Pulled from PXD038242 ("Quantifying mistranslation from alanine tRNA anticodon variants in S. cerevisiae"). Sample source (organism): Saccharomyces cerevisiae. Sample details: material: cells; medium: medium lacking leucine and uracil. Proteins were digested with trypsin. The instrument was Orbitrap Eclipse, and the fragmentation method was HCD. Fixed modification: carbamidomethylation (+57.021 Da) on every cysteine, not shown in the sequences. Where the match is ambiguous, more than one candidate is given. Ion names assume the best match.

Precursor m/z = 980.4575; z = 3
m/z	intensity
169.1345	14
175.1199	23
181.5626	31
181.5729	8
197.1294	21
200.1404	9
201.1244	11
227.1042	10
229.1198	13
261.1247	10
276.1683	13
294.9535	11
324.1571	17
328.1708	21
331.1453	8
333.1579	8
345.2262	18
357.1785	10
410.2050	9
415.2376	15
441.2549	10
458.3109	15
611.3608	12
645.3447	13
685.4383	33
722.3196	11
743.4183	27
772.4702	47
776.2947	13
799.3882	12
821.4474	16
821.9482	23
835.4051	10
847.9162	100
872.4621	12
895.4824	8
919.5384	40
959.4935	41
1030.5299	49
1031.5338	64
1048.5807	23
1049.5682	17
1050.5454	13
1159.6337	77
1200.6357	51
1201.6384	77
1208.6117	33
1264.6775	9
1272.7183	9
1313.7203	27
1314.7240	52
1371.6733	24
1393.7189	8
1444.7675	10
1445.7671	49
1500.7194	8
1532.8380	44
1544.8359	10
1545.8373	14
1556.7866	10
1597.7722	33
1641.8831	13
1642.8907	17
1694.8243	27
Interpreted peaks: 175.1199 is y1; 345.2262 is y2; 458.3109 is y3; 685.4383 is y5; 772.4702 is y6; 919.5384 is y7; 1048.5807 is y8; 1208.6117 is y9; 1371.6733 is y10; 1500.7194 is y11; 1597.7722 is y12; 799.3882 is y12++; 1694.8243 is y13; 847.9162 is y13++; 229.1198 is b2; 722.3196 is b6; 835.4051 is b7; 201.1244 is a2; 324.1571 is int(PPE); 331.1453 is int(CGI); 776.2947 is int(PPEYCE)
Best hit: EVIYCGICSYPPEYCEFSGK[+42.0106]LK[+42.0106]R
Conf.: 90%
Modified residues: acetylation on K20 and acetylation on K22
Theoretical neutral mass: 2938.3340 Da
Precursor error: +5.7 ppm
Explained intensity: 35%
Bond coverage: 15 of 22
From protein: Translation machinery-associated protein 22 (TMA22, P47089)
Species: Saccharomyces cerevisiae
Neutral mass: 2938.351 Da
Order not fixed by the main ion series: E1-V2, I3-G6, C8-Y10, G19-K20